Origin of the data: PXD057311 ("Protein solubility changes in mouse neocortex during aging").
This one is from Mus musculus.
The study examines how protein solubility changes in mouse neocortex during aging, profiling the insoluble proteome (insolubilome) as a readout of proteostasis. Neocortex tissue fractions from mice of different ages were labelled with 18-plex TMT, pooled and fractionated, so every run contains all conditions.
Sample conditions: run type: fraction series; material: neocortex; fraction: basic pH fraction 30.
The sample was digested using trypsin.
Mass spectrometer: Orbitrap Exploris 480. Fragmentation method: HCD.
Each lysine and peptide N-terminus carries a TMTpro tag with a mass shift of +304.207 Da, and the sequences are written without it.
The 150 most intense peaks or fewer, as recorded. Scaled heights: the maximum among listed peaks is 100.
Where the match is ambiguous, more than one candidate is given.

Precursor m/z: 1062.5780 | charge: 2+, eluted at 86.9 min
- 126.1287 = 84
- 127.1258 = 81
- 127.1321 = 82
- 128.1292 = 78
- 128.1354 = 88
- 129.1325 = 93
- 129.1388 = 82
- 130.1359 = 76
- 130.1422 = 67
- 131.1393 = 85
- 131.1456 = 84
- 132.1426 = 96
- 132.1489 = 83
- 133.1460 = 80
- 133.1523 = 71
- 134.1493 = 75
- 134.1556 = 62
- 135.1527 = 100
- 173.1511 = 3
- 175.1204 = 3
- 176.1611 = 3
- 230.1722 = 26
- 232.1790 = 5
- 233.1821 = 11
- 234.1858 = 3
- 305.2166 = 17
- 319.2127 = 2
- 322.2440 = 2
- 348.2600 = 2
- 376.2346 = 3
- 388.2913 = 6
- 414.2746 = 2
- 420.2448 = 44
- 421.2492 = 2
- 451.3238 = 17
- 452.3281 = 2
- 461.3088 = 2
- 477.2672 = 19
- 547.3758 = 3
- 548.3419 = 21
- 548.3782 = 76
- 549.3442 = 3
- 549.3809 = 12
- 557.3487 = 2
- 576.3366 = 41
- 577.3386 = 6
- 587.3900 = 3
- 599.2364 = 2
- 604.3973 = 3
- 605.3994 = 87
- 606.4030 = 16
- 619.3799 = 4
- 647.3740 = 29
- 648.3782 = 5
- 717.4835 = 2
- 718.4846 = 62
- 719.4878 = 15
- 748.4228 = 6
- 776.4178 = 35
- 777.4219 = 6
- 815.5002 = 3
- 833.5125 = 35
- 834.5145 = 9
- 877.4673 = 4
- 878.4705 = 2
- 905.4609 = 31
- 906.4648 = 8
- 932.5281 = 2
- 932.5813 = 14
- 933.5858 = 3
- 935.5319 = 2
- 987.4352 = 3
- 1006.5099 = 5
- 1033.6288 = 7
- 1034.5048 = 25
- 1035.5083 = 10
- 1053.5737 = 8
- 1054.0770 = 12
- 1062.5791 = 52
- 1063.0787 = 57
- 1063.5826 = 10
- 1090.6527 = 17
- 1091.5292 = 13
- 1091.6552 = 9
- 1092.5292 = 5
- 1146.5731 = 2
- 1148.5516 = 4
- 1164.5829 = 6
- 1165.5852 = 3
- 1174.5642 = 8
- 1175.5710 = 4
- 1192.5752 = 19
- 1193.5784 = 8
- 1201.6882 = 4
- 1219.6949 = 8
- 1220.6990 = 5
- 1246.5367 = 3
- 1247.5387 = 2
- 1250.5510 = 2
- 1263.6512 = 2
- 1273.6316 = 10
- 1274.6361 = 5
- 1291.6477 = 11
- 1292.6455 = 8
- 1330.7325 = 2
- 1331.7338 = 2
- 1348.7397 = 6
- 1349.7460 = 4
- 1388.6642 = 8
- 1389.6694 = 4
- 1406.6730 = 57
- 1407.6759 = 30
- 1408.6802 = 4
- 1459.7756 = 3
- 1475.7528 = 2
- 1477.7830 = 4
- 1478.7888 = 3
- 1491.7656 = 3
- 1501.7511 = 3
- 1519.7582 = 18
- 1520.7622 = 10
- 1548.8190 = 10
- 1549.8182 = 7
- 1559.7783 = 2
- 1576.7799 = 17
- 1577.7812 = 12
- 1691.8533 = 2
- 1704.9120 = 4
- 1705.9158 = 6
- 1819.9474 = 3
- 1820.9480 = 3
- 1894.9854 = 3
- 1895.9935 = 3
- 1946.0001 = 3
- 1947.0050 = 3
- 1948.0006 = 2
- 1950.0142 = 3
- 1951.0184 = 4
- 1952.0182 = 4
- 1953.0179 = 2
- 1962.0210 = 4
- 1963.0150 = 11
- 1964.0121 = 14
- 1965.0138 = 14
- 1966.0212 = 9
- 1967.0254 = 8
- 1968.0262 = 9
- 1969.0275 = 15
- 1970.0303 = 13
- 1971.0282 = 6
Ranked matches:
  DGVAEEEGTVDLGPK	99%
Modified residues: only the fixed ones
Elemental formula: C79[13C]14H152N18[15N]4O33
Share of listed intensity explained: 91%
Bonds covered: 14 of 14
Protein: Liprin-alpha 4 (Ppfia4, B8QI36)
Species: Mus musculus
Neutral mass: 2123.141 Da
Stretches of unproven order: none
Interpreted peaks:
| m/z | ion |
|---|---|
| 126.1287 | reporter |
| 127.1258 | reporter |
| 127.1321 | reporter |
| 128.1292 | reporter |
| 128.1354 | reporter |
| 129.1325 | reporter |
| 129.1388 | reporter |
| 130.1359 | reporter |
| 130.1422 | reporter |
| 131.1393 | reporter |
| 131.1456 | reporter |
| 132.1426 | reporter |
| 132.1489 | reporter |
| 133.1460 | reporter |
| 133.1523 | reporter |
| 134.1493 | reporter |
| 134.1556 | reporter |
| 135.1527 | reporter |
| 305.2166 | whole tag |
| 420.2448 | b1 |
| 421.2492 | b1 iso1 |
| 451.3238 | y1 |
| 452.3281 | y1 iso1 |
| 477.2672 | b2 |
| 548.3419 | a3 |
| 548.3782 | y2 |
| 549.3442 | a3 iso1 |
| 549.3809 | y2 iso1 |
| 576.3366 | b3 |
| 577.3386 | b3 iso1 |
| 587.3900 | y3-H2O |
| 605.3994 | y3 |
| 606.4030 | y3 iso1 |
| 619.3799 | a4 |
| 647.3740 | b4 |
| 648.3782 | b4 iso1 |
| 718.4846 | y4 |
| 719.4878 | y4 iso1 |
| 748.4228 | a5 |
| 776.4178 | b5 |
| 777.4219 | b5 iso1 |
| 815.5002 | y5-H2O |
| 833.5125 | y5 |
| 834.5145 | y5 iso1 |
| 877.4673 | a6 |
| 878.4705 | a6 iso1 |
| 905.4609 | b6 |
| 906.4648 | b6 iso1 |
| 932.5813 | y6 |
| 933.5858 | y6 iso1 |
| 1006.5099 | a7 |
| 1033.6288 | y7 |
| 1034.5048 | b7 |
| 1035.5083 | b7 iso1 |
| 1053.5737 | p-H2O²⁺ |
| 1054.0770 | p-H2O²⁺ iso1 |
| 1062.5791 | p²⁺ |
| 1063.0787 | p²⁺ iso1 |
| 1063.5826 | p²⁺ iso2 |
| 1090.6527 | y8 |
| 1091.5292 | b8 |
| 1091.6552 | y8 iso1 |
| 1092.5292 | b8 iso1 |
| 1164.5829 | a9 |
| 1165.5852 | a9 iso1 |
| 1174.5642 | b9-H2O |
| 1175.5710 | b9-H2O iso1 |
| 1192.5752 | b9 |
| 1193.5784 | b9 iso1 |
| 1201.6882 | y9-H2O |
| 1219.6949 | y9 |
| 1220.6990 | y9 iso1 |
| 1263.6512 | a10 |
| 1273.6316 | b10-H2O |
| 1274.6361 | b10-H2O iso1 |
| 1291.6477 | b10 |
| 1292.6455 | b10 iso1 |
| 1330.7325 | y10-H2O |
| 1331.7338 | y10-H2O iso1 |
| 1348.7397 | y10 |
| 1349.7460 | y10 iso1 |
| 1388.6642 | b11-H2O |
| 1389.6694 | b11-H2O iso1 |
| 1406.6730 | b11 |
| 1407.6759 | b11 iso1 |
| 1408.6802 | b11 iso2 |
| 1459.7756 | y11-H2O |
| 1477.7830 | y11 |
| 1478.7888 | y11 iso1 |
| 1491.7656 | a12 |
| 1501.7511 | b12-H2O |
| 1519.7582 | b12 |
| 1520.7622 | b12 iso1 |
| 1548.8190 | y12 |
| 1549.8182 | y12 iso1 |
| 1576.7799 | b13 |
| 1577.7812 | b13 iso1 |
| 1704.9120 | y14 |
| 1705.9158 | y14 iso1 |